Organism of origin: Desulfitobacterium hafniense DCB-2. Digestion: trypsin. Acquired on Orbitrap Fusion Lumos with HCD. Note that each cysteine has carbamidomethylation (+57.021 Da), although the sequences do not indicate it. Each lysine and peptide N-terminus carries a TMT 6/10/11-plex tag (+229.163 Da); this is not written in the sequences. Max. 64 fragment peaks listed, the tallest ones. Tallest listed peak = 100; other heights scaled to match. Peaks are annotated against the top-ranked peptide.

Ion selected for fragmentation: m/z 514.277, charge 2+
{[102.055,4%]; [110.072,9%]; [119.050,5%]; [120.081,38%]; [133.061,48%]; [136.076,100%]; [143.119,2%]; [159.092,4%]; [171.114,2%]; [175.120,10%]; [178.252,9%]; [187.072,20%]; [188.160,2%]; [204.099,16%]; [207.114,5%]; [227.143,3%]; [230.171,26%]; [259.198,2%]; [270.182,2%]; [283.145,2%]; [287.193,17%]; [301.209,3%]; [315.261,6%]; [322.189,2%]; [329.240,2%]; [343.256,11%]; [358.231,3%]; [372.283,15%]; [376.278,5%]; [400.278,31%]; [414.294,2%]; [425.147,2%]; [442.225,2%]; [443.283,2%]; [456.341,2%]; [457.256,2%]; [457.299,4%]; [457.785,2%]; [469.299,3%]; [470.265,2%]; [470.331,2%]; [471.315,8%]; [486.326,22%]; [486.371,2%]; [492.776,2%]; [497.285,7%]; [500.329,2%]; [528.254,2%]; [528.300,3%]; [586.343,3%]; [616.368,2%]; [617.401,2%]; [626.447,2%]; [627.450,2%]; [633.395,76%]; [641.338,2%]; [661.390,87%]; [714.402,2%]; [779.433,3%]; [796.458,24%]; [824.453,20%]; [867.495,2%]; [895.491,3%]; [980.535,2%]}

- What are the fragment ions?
  120.081: immonium F
133.061: y1
136.076: immonium Y
187.072: y2-NH3
204.099: y2
230.171: cleaved tag
259.198: a1
287.193: b1
372.283: a2
400.278: b2
486.326: a3
633.395: a4
661.390: b4
796.458: a5
824.453: b5
867.495: a6
895.491: b6

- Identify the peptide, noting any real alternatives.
  1. GLNFYAN, 0.85

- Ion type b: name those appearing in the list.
  b1, b2, b4, b5 and b6.

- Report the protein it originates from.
  3-isopropylmalate dehydrogenase (leuB, Q24XT2), residues 98 to 104.